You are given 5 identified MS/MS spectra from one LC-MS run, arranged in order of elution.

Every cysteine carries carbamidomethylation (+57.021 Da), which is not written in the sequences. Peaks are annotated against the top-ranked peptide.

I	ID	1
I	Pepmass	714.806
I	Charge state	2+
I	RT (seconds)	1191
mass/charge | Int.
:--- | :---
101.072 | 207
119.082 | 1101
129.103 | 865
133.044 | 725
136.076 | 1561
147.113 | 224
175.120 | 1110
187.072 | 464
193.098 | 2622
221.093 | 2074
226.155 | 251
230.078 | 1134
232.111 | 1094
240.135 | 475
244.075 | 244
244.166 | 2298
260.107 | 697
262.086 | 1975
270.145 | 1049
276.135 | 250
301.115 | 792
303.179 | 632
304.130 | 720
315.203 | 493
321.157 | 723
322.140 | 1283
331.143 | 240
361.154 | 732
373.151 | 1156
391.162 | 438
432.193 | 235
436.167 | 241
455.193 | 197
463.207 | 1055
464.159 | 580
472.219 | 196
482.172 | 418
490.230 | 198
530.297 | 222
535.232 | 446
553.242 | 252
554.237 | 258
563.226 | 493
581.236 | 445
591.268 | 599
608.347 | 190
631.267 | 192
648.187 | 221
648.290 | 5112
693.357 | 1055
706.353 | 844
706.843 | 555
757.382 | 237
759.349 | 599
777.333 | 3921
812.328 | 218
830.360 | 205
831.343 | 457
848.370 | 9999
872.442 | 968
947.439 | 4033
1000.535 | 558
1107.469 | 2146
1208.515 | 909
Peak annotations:
immonium Q	101.072
immonium C(cam)	133.044
immonium Y	136.076
y1	175.120
EG internal	187.072
a2	193.098
b2	221.093
CV-CO internal	232.111
TC-H2O internal	244.075
CV internal	260.107
TC internal	262.086
y2	303.179
b3-H2O	304.130
b3	322.140
CVA internal	331.143
TCV internal	361.154
TCVA internal	432.193
y3	463.207
b4-H2O	464.159
b4	482.172
a5	553.242
y9(2+)	554.237
b5-H2O	563.226
b5	581.236
y4	591.268
y5-NH3	631.267
y5	648.290
y6	777.333
y7-H2O	830.360
y7-NH3	831.343
y7	848.370
y8	947.439
y9	1107.469
y10	1208.515
Top hit: GYTCVAEGQCQR
Confidence: 0.99
Bonds covered: 10 of 11
Protein match: Progranulin (GRN, P28799)

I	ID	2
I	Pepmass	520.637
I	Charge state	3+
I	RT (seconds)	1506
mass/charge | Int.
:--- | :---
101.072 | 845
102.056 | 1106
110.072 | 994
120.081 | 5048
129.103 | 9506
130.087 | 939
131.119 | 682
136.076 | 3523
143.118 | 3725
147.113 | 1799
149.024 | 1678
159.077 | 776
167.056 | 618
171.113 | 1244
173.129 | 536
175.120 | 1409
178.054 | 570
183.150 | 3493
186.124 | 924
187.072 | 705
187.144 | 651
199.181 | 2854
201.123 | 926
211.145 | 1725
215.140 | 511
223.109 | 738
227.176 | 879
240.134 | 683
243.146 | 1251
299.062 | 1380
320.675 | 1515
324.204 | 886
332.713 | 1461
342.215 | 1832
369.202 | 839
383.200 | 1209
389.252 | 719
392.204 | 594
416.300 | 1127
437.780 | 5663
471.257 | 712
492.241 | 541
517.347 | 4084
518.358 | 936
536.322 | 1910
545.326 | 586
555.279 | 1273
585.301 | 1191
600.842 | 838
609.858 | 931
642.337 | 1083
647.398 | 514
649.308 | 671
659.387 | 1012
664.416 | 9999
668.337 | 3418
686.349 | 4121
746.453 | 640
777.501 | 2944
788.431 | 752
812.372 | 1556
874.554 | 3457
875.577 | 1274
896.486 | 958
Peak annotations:
immonium E	102.056
immonium F	120.081
y1-H2O	129.103
y1-NH3	130.087
y1	147.113
GT internal	159.077
PL-CO internal	183.150
GK internal	186.124
EG internal	187.072
TL-CO internal	187.144
PL internal	211.145
TL internal	215.140
b3	243.146
b4-H2O	324.204
y5(2+)	332.713
b4	342.215
b9-H2O(2+)	383.200
y6(2+)	389.252
b9(2+)	392.204
y3	416.300
y7(2+)	437.780
b5	471.257
y4	517.347
y10-H2O(2+)	536.322
y10(2+)	545.326
b7	585.301
y11-H2O(2+)	600.842
y12(2+)	659.387
y5	664.416
b8-H2O	668.337
b8	686.349
y6	777.501
y7	874.554
b10	896.486
Top hit: GGKVEGGTPLFTLRK
Confidence: 0.99
Bonds covered: 10 of 14
Protein match: Dihydrolipoyllysine-residue succinyltransferase component of 2-oxoglutarate dehydrogenase complex, mitochondrial (DLST, P36957)

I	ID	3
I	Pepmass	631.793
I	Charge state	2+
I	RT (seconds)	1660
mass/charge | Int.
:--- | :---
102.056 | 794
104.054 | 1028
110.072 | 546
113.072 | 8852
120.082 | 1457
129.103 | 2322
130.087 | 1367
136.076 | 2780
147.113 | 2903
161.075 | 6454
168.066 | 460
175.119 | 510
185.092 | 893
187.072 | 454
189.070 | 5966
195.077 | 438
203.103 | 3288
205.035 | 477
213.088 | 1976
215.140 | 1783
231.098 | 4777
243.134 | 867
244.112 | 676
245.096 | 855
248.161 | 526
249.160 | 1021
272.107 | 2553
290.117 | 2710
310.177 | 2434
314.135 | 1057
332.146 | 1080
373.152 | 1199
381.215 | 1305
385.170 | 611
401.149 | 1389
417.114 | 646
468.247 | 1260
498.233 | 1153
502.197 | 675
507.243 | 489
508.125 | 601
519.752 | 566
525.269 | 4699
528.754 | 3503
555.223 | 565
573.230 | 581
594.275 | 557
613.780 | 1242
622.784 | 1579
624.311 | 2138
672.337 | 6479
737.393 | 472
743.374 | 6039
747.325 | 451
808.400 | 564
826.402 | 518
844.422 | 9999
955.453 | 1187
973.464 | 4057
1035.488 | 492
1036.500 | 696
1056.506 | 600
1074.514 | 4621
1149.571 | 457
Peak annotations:
immonium E	102.056
immonium M	104.054
immonium F	120.082
y1-H2O	129.103
y1-NH3	130.087
immonium Y	136.076
y1	147.113
a2	161.075
b2	189.070
TE-CO internal	203.103
TE-H2O internal	213.088
TE internal	231.098
b3-H2O	272.107
b3	290.117
y2	310.177
TET-H2O internal	314.135
TET internal	332.146
y3	381.215
b4-H2O	401.149
y4	468.247
b5-H2O	502.197
y5	525.269
y10-H2O(2+)	528.754
b6-H2O	573.230
y11-H2O(2+)	594.275
parent-H2O(2+)	622.784
y6	672.337
y7	743.374
y8	844.422
y9-H2O	955.453
y9	973.464
y10-H2O	1056.506
y10	1074.514
Top hit: GMTETAFGSAYK
Confidence: 0.99
Bonds covered: 10 of 11
Protein match: Myosin-10 (MYH10, P35580)

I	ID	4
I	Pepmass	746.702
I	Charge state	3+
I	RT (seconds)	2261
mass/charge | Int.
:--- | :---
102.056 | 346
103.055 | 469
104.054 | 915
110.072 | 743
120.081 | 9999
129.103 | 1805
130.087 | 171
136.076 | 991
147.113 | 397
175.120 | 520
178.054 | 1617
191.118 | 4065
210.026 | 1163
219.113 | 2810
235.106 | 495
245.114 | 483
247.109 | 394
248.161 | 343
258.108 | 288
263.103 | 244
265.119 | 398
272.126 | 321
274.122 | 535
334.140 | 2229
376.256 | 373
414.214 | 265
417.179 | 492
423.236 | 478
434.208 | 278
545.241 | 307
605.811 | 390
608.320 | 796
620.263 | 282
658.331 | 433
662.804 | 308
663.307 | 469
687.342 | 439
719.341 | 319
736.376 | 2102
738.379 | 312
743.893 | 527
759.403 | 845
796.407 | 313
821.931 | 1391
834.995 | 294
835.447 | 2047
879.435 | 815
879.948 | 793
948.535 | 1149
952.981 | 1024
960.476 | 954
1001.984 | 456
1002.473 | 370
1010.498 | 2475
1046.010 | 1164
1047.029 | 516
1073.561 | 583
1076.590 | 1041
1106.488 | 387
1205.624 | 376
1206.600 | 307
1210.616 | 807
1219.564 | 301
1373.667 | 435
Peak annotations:
immonium H	110.072
immonium F	120.081
y1-H2O	129.103
y1-NH3	130.087
immonium Y	136.076
y1	147.113
a2	191.118
b2	219.113
y2	248.161
DF internal	263.103
DGV internal	272.126
b3	334.140
y3	376.256
LYH internal	414.214
y11(2+)	605.811
y12(2+)	687.342
y13(2+)	743.893
y7	759.403
y15(2+)	821.931
y16(2+)	879.435
y17(2+)	952.981
y9	960.476
y18-NH3(2+)	1001.984
y18(2+)	1010.498
y19(2+)	1046.010
y10	1073.561
y11	1210.616
y12	1373.667
Top hit: FADFDGVLYHISNPNGDKTK
Confidence: 0.99
Bonds covered: 14 of 19
Protein match: Actin-related protein 2/3 complex subunit 2 (ARPC2, O15144)

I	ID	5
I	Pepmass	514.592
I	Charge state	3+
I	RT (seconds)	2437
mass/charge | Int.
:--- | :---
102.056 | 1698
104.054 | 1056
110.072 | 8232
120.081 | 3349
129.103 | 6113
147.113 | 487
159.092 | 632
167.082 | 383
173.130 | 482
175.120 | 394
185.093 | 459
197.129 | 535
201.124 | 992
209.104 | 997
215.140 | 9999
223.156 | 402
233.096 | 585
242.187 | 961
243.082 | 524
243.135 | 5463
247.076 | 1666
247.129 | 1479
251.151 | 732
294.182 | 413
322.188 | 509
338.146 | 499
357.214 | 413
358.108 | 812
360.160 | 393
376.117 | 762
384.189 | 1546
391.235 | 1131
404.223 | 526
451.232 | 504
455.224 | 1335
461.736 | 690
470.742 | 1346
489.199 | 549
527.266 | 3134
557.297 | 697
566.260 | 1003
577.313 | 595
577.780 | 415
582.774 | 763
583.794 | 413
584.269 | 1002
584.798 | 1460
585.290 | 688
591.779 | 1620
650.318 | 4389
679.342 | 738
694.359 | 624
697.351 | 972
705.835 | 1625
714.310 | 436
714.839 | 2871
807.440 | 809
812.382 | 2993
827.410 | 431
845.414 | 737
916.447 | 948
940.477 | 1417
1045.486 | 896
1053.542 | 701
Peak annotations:
immonium E	102.056
immonium M	104.054
immonium H	110.072
AH internal	209.104
a2	215.140
HI-CO internal	223.156
LK internal	242.187
b2	243.135
MD internal	247.076
y2	247.129
HI internal	251.151
AHI internal	322.188
EAH internal	338.146
DLK internal	357.214
EMD-H2O internal	358.108
MDL internal	360.160
EMD internal	376.117
y3	384.189
LEAH internal	451.232
y4	455.224
y8-H2O(2+)	461.736
y8(2+)	470.742
b4	489.199
y5-H2O	566.260
y5	584.269
y10(2+)	584.798
y11(2+)	650.318
y6-H2O	679.342
y6	697.351
y12-H2O(2+)	705.835
y12(2+)	714.839
y7	812.382
b7	845.414
y8	940.477
Top hit: LEMDLKDLEAHID
Confidence: 0.99
Bonds covered: 11 of 12
Protein match: Myosin-9 (MYH9, P35579)

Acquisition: Sample from Homo sapiens. Experimental condition: strain: HUVEC; material: endothelial cell lysate immunoprecipitate; treatment: untreated; time: 0 min; extract: control IP (mouse IgG); method: nanoLC-MS/MS Q Exactive, label-free DDA. How were the ions fragmented? By HCD.